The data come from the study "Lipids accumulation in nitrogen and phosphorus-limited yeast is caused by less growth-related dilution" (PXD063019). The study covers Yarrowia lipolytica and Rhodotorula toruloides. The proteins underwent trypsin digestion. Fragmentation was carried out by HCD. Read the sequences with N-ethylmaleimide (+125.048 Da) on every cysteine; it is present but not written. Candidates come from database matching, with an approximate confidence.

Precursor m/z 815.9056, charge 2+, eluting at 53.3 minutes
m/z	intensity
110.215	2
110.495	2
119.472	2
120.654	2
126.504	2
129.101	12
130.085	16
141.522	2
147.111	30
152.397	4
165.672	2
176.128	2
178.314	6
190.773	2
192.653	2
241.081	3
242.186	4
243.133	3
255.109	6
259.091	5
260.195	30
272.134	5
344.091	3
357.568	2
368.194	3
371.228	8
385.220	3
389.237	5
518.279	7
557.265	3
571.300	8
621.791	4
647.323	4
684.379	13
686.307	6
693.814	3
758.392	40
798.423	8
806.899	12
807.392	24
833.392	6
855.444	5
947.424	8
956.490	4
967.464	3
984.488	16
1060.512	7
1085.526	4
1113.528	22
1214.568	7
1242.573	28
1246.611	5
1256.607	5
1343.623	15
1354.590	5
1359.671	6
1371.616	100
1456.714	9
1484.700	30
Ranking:
#1 DRLWLNGEEEEIK	99%
Formula: C71H111N19O25; Error: -2.0 ppm; Bonds covered: 12 of 12; Precursor neutral mass: 1629.797 Da; Residues the ladder does not order: none
Matched peaks: y1 147.111 | y2 260.195 | y3 389.237 | y4 518.279 | y5 647.323 | y7 833.392 | y8 947.424 | y9 1060.512 | y11 1359.671 | y12(2+) 758.392 | b2 272.134 | b3 385.220 | b4 571.300 | b5 684.379 | b6 798.423 | b7 855.444 | b8 984.488 | b9 1113.528 | b9(2+) 557.265 | b10 1242.573 | b10(2+) 621.791 | b11 1371.616 | b11(2+) 686.307 | b12 1484.700 | y1-H2O 129.101 | y1-NH3 130.085 | y2-H2O 242.186 | y3-H2O 371.228 | b2-NH3 255.109 | b3-NH3 368.194 | b8-NH3 967.464 | b11-NH3 1354.590 | a8 956.490 | a10 1214.568 | a11 1343.623 | prec-H2O(2+) 806.899 | prec-NH3(2+) 807.392 | internal EE-H2O 241.081 | internal EI 243.133 | internal EE 259.091